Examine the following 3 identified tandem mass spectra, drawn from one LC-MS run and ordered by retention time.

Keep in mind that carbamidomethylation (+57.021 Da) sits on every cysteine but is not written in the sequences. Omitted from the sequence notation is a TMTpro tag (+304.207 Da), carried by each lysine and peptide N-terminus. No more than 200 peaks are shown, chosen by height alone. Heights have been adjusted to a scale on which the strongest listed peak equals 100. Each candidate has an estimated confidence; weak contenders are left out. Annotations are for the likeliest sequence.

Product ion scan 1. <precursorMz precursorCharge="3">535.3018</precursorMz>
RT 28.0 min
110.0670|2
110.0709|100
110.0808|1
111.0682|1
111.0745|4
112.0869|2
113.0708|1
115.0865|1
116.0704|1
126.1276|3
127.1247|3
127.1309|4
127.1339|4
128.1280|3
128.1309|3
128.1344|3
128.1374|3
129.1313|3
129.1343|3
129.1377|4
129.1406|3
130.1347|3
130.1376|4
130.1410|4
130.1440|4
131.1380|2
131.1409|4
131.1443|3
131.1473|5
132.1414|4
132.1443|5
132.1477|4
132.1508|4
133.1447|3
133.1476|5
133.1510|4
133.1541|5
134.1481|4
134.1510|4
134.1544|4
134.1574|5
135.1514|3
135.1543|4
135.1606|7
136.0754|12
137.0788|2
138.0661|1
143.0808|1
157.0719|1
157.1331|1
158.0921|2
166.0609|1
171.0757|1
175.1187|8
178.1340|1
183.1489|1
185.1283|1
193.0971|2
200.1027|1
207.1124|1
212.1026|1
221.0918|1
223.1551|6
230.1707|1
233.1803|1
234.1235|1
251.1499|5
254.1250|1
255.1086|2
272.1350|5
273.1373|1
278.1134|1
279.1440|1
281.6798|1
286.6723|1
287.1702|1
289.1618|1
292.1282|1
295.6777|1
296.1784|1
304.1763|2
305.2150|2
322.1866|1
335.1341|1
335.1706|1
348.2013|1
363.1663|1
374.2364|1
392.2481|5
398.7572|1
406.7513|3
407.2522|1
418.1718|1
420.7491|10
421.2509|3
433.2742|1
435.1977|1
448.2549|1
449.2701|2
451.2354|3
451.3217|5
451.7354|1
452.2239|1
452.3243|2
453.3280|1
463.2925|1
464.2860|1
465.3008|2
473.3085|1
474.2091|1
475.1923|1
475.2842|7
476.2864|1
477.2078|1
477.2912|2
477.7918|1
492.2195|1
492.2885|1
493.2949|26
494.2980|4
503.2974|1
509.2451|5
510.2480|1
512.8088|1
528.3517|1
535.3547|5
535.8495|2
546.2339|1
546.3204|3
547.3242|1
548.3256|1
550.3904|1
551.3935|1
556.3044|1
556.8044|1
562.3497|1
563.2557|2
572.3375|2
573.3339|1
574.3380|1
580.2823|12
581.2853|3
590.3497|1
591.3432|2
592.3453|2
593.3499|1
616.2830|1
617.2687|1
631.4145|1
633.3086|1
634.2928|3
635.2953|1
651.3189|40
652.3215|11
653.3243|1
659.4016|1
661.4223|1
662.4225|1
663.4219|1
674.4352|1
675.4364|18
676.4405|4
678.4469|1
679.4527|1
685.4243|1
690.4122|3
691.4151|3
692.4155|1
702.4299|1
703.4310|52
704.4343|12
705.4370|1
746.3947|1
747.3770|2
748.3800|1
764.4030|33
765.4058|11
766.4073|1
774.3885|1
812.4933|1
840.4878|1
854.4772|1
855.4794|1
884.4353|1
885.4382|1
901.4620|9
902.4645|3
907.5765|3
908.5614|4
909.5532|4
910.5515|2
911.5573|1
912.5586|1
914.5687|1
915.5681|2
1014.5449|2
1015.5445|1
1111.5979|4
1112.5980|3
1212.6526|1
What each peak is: y1 +R (175.1187), y2 +N (289.1618), y3 +Y (452.2239), y4 +G (509.2451), y5 +A (580.2823), y6 +A (651.3189), y7 +L (764.4030), y8 +H (901.4620), y8²⁺ (451.2354), y9 +L (1014.5449), y10 +P (1111.5979), y10²⁺ (556.3044), y11 +T (1212.6526), b1 +S (392.2481), b2 +T (493.2949), b3 +P (590.3497), b4 +L (703.4310), b5 +H (840.4878), b5²⁺ (420.7491), b6²⁺ +L (477.2912), b7²⁺ +A (512.8088), b8²⁺ +A (548.3256), y1-NH3 (158.0921), y2-NH3 (272.1350), y3-NH3 (435.1977), y4-NH3 (492.2195), y5-NH3 (563.2557), y6-NH3 (634.2928), y7-NH3 (747.3770), y8-NH3 (884.4353), b2-H2O (475.2842), b3-H2O (572.3375), b4-H2O (685.4243), a2 (465.3008), a3 (562.3497), a4 (675.4364), a5 (812.4933), internal AA-CO (115.0865), internal AA (143.0808), internal LA-CO (157.1331), internal LA (185.1283), internal GY-CO (193.0971), internal AAG (200.1027), internal GY (221.0918), internal LH-CO (223.1551), internal LH (251.1499), internal YN (278.1134), internal AGY (292.1282), internal HLA (322.1866), internal GYN (335.1341), internal PLH (348.2013), internal AAGY (363.1663), imm H (110.0709), imm R-NH3 (112.0869), imm Y (136.0754), whole tag (305.2150), reporter ion (126.1276), reporter ion (127.1247), reporter ion (127.1309), reporter ion (127.1339), reporter ion (128.1280), reporter ion (128.1309), reporter ion (128.1344), reporter ion (128.1374), reporter ion (129.1313), reporter ion (129.1343), reporter ion (129.1377), reporter ion (129.1406), reporter ion (130.1347), reporter ion (130.1376), reporter ion (130.1410), reporter ion (130.1440), reporter ion (131.1380), reporter ion (131.1409), reporter ion (131.1443), reporter ion (131.1473), reporter ion (132.1414), reporter ion (132.1443), reporter ion (132.1477), reporter ion (132.1508), reporter ion (133.1447), reporter ion (133.1476), reporter ion (133.1510), reporter ion (133.1541), reporter ion (134.1481), reporter ion (134.1510), reporter ion (134.1544), reporter ion (134.1574), reporter ion (135.1514), reporter ion (135.1543), reporter ion (135.1606), imm H 13C (111.0745), imm Y 13C (137.0788), y2-NH3 13C (273.1373), b5²⁺ 13C (421.2509), y8²⁺ 13C (451.7354), b2-H2O 13C (476.2864), b6²⁺ 13C (477.7918), b2 13C (494.2980), y4 13C (510.2480), y10²⁺ 13C (556.8044), y5 13C (581.2853), y6-NH3 13C (635.2953), y6 13C (652.3215), y6 13C2 (653.3243), a4 13C (676.4405), b4 13C (704.4343), b4 13C2 (705.4370), y7-NH3 13C (748.3800), y7 13C (765.4058), y7 13C2 (766.4073), y8-NH3 13C (885.4382), y8 13C (902.4645), y9 13C (1015.5445), y10 13C (1112.5980)
Interpretation: STPLHLAAGYNR - secure
Modifications: only the fixed ones; Monoisotopic mass: 1602.8803 Da; Bonds covered: 11 of 11; Neutral mass: 1602.884 Da

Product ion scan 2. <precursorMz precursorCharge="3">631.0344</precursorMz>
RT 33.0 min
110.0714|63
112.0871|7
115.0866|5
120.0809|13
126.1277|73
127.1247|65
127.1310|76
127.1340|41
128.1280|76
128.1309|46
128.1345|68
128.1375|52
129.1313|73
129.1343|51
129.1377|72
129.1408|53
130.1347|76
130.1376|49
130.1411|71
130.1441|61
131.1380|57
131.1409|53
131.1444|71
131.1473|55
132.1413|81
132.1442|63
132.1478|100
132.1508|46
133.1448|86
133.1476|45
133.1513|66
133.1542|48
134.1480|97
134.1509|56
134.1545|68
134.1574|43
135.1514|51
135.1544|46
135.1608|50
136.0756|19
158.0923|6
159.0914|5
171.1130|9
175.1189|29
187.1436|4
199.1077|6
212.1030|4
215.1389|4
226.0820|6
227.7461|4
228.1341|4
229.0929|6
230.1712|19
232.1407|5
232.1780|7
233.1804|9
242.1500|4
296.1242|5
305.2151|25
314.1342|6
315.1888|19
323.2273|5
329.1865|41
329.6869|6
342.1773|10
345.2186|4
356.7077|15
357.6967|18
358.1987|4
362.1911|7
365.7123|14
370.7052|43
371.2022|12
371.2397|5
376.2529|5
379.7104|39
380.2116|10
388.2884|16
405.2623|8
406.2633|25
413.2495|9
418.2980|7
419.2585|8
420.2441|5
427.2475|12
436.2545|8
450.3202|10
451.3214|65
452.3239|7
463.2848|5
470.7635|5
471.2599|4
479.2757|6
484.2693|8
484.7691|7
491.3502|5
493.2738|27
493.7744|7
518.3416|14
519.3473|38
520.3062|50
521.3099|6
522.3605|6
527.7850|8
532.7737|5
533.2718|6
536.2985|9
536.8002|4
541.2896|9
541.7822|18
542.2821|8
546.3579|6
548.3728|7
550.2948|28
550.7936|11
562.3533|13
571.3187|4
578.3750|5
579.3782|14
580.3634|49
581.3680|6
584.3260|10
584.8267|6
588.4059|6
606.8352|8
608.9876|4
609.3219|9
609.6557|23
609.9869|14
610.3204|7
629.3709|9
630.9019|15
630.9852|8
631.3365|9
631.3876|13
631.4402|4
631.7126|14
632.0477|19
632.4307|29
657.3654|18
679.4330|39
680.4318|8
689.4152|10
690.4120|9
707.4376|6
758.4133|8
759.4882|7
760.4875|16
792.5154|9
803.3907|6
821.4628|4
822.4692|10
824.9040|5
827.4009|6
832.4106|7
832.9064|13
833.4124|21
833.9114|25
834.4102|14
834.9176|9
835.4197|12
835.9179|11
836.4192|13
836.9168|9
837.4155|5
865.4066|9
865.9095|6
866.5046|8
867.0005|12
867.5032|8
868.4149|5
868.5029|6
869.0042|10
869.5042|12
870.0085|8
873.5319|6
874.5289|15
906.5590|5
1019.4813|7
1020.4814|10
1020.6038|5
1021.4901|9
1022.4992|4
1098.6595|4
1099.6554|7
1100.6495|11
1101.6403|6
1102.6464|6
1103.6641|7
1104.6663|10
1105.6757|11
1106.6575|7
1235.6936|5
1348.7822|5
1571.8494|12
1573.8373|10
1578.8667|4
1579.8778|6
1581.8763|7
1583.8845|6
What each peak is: y1 +K (451.3214), y2 +E (580.3634), y3 +V (679.4330), y4 +L (792.5154), y5 +N (906.5590), y6 +N (1020.6038), b1 +T (406.2633), b2 +N (520.3062), b3 +H (657.3654), b3²⁺ (329.1865), b4 +T (758.4133), b4²⁺ (379.7104), b5²⁺ +L (436.2545), b6²⁺ +N (493.2738), b7²⁺ +N (550.2948), b8²⁺ +L (606.8352), y2-H2O (562.3533), b4-H2O²⁺ (370.7052), b5-H2O²⁺ (427.2475), b6-H2O²⁺ (484.2693), b7-H2O²⁺ (541.2896), b7-NH3²⁺ (541.7822), a3 (629.3709), internal TL-CO (187.1436), internal TL (215.1389), internal LN (228.1341), internal NN (229.0929), internal LNN (342.1773), imm H (110.0714), whole tag (305.2151), reporter ion (126.1277), reporter ion (127.1247), reporter ion (127.1310), reporter ion (127.1340), reporter ion (128.1280), reporter ion (128.1309), reporter ion (128.1345), reporter ion (128.1375), reporter ion (129.1313), reporter ion (129.1343), reporter ion (129.1377), reporter ion (129.1408), reporter ion (130.1347), reporter ion (130.1376), reporter ion (130.1411), reporter ion (130.1441), reporter ion (131.1380), reporter ion (131.1409), reporter ion (131.1444), reporter ion (131.1473), reporter ion (132.1413), reporter ion (132.1442), reporter ion (132.1478), reporter ion (132.1508), reporter ion (133.1448), reporter ion (133.1476), reporter ion (133.1513), reporter ion (133.1542), reporter ion (134.1480), reporter ion (134.1509), reporter ion (134.1545), reporter ion (134.1574), reporter ion (135.1514), reporter ion (135.1544), reporter ion (135.1608), b3²⁺ 13C (329.6869), b4²⁺ 13C (380.2116), y1 13C (452.3239), b6-H2O²⁺ 13C (484.7691), b6²⁺ 13C (493.7744), b2 13C (521.3099), b7-NH3²⁺ 13C (542.2821), b7²⁺ 13C (550.7936), y2 13C (581.3680), y3 13C (680.4318)
Interpretation: TNHTLNNLVEK - secure
Modifications: only the fixed ones; Monoisotopic mass: 1890.0820 Da; Bonds covered: 10 of 10; Protein: E3 ubiquitin-protein ligase TRIM35 (TRIM35, Q9UPQ4); Neutral mass: 1890.081 Da

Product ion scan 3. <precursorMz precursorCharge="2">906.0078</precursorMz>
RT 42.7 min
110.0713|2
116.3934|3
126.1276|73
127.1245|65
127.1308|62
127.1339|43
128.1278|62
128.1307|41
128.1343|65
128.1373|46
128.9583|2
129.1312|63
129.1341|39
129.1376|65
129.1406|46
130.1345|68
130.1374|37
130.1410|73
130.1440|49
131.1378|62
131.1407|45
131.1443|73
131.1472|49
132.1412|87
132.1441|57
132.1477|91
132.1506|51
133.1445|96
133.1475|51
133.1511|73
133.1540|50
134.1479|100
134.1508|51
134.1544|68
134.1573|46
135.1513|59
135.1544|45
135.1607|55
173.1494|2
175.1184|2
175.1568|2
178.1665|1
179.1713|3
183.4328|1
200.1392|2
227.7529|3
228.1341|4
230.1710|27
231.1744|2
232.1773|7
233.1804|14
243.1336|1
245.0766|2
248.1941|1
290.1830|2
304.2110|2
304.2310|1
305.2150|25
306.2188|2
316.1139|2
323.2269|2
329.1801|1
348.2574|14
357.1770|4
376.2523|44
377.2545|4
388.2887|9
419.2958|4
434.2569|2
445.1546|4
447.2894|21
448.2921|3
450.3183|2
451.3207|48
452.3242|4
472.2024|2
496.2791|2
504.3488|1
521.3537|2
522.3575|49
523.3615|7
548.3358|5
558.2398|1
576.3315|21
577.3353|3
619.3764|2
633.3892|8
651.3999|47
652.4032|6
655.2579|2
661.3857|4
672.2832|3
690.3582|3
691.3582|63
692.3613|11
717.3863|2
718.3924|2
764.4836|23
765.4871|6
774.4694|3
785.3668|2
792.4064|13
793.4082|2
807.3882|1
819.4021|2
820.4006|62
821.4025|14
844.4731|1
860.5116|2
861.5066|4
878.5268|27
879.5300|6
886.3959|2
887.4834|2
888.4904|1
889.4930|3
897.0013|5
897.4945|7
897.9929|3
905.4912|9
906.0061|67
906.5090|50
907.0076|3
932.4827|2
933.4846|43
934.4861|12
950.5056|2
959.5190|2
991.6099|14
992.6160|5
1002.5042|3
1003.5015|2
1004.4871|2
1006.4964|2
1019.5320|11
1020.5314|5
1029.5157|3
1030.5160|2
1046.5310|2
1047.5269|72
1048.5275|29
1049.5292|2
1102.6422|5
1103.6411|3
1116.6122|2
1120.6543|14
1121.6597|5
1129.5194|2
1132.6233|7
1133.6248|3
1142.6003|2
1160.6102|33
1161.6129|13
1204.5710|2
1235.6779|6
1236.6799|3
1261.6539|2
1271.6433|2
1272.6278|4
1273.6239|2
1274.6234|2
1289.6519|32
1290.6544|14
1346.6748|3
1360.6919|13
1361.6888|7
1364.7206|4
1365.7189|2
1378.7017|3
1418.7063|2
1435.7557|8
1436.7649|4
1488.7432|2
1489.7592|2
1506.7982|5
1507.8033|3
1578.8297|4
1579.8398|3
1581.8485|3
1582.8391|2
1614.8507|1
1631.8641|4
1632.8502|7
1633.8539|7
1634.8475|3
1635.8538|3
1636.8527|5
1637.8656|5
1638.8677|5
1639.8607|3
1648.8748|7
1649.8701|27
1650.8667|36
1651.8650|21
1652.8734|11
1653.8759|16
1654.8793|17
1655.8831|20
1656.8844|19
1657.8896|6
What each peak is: y1 +K (451.3207), y2 +A (522.3575), y3 +E (651.3999), y4 +I (764.4836), y5 +N (878.5268), y6 +L (991.6099), y7 +E (1120.6543), y8 +D (1235.6779), y9 +E (1364.7206), y10 +A (1435.7557), b1 +A (376.2523), b2 +A (447.2894), b3 +E (576.3315), b4 +D (691.3582), b5 +E (820.4006), b6 +L (933.4846), b7 +N (1047.5269), b8 +I (1160.6102), b9 +E (1289.6519), b10 +A (1360.6919), y2-H2O (504.3488), y3-H2O (633.3892), y5-H2O (860.5116), y5-NH3 (861.5066), y7-H2O (1102.6422), b7-H2O (1029.5157), b8-H2O (1142.6003), b9-H2O (1271.6433), b9-NH3 (1272.6278), a1 (348.2574), a2 (419.2958), a3 (548.3358), a5 (792.4064), a6 (905.4912), a7 (1019.5320), a8 (1132.6233), a9 (1261.6539), precursor-H2O²⁺ (897.0013), precursor-NH3²⁺ (897.4945), precursor²⁺ (906.0061), internal LN-CO (200.1392), internal LN (228.1341), internal EL (243.1336), internal ED (245.0766), internal AED (316.1139), internal ELN (357.1770), internal AEDE (445.1546), internal DELN (472.2024), whole tag (305.2150), reporter ion (126.1276), reporter ion (127.1245), reporter ion (127.1308), reporter ion (127.1339), reporter ion (128.1278), reporter ion (128.1307), reporter ion (128.1343), reporter ion (128.1373), reporter ion (129.1312), reporter ion (129.1341), reporter ion (129.1376), reporter ion (129.1406), reporter ion (130.1345), reporter ion (130.1374), reporter ion (130.1410), reporter ion (130.1440), reporter ion (131.1378), reporter ion (131.1407), reporter ion (131.1443), reporter ion (131.1472), reporter ion (132.1412), reporter ion (132.1441), reporter ion (132.1477), reporter ion (132.1506), reporter ion (133.1445), reporter ion (133.1475), reporter ion (133.1511), reporter ion (133.1540), reporter ion (134.1479), reporter ion (134.1508), reporter ion (134.1544), reporter ion (134.1573), reporter ion (135.1513), reporter ion (135.1544), reporter ion (135.1607), whole tag 13C (306.2188), b1 13C (377.2545), b2 13C (448.2921), y1 13C (452.3242), y2 13C (523.3615), b3 13C (577.3353), y3 13C (652.4032), b4 13C (692.3613), y4 13C (765.4871), a5 13C (793.4082), b5 13C (821.4025), y5 13C (879.5300), precursor-NH3²⁺ 13C (897.9929), precursor²⁺ 13C (906.5090), precursor²⁺ 13C2 (907.0076), b6 13C (934.4861), y6 13C (992.6160), a7 13C (1020.5314), b7-H2O 13C (1030.5160), b7 13C (1048.5275), b7 13C2 (1049.5292), y7-H2O 13C (1103.6411), y7 13C (1121.6597), a8 13C (1133.6248), b8 13C (1161.6129), y8 13C (1236.6799), b9-NH3 13C (1273.6239), b9-NH3 13C2 (1274.6234), b9 13C (1290.6544), b10 13C (1361.6888), y9 13C (1365.7189), y10 13C (1436.7649)
Interpretation: AAEDELNIEAK - secure
Modifications: only the fixed ones; Monoisotopic mass: 1809.9969 Da; Bonds covered: 10 of 10; Protein: Mitochondrial inner membrane m-AAA protease component paraplegin (SPG7, Q9UQ90); Neutral mass: 1810.001 Da

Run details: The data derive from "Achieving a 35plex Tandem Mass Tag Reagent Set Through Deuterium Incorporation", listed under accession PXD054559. Sample source (organism): Homo sapiens. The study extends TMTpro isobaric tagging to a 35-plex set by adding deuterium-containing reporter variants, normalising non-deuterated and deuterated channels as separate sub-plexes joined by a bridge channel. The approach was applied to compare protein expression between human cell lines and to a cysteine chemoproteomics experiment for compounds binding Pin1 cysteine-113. enzyme=trypsin. Fragmentation = HCD.